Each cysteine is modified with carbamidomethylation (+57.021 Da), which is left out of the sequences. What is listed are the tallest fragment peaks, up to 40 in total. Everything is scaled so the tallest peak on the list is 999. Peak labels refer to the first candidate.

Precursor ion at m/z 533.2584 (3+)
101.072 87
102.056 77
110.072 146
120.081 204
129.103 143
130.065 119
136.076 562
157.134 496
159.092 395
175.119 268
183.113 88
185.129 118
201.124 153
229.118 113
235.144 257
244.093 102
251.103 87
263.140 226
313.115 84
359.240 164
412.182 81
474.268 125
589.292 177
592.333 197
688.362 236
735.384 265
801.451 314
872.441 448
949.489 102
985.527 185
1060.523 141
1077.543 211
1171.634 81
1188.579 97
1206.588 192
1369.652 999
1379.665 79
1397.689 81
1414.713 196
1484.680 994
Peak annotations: {"175.119": "y1", "592.333": "y4", "949.489": "y7", "1077.543": "y8", "1206.588": "y9", "1369.652": "y10", "1484.680": "y11", "229.118": "b2", "1060.523": "y8-NH3", "1188.579": "y9-H2O", "201.124": "a2", "101.072": "immonium Q", "102.056": "immonium E", "120.081": "immonium F", "136.076": "immonium Y"}
Candidate peptides:
1) IDYEQLEDFNRR | firm, 99%
Error: +0.1 ppm | Bonds covered: 7 of 11 | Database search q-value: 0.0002

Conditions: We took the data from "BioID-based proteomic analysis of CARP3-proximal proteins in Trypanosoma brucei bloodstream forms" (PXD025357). Taxonomy: Trypanosoma brucei. The digesting enzyme was trypsin. Instrument | Q Exactive. Fragments with a clear isotope pattern were recalculated as singly charged ions.